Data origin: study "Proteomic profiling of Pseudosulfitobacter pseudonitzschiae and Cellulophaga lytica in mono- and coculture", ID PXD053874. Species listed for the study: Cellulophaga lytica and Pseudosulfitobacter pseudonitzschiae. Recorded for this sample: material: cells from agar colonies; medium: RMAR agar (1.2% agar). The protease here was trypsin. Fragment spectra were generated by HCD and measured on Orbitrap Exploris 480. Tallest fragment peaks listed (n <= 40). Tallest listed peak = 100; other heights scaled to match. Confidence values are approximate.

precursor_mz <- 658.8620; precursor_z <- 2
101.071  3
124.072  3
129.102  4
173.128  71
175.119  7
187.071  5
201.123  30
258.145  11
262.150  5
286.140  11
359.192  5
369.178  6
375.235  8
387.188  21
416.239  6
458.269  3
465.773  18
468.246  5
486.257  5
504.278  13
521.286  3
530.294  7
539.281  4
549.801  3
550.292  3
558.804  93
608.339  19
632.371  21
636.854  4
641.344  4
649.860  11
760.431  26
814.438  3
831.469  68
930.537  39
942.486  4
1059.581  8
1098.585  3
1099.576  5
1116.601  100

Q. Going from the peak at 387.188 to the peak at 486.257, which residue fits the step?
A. The gap amounts to 99.069; the matching residue is valine (V) at residue mass 99.068.

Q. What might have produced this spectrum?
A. TVGEVAQKELSR
Estimated probability: 99%
Other contenders: none

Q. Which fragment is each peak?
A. 101.071 [imm. Q], 173.128 [a2], 175.119 [y1], 187.071 [int(GE)], 201.123 [b2], 258.145 [b3], 262.150 [y2], 286.140 [int(VGE)], 359.192 [a4], 369.178 [b4-H2O], 375.235 [y3], 387.188 [b4], 416.239 [y7++], 465.773 [y8++], 468.246 [b5-H2O], 486.257 [b5], 504.278 [y4], 521.286 [y9-H2O++], 530.294 [y9++], 539.281 [b6-H2O], 549.801 [y10-H2O++], 550.292 [y10-NH3++], 558.804 [y10++], 608.339 [y11++], 632.371 [y5], 649.860 [p-H2O++], 760.431 [y6], 814.438 [y7-NH3], 831.469 [y7], 930.537 [y8], 942.486 [b9], 1059.581 [y9], 1098.585 [y10-H2O], 1099.576 [y10-NH3], 1116.601 [y10]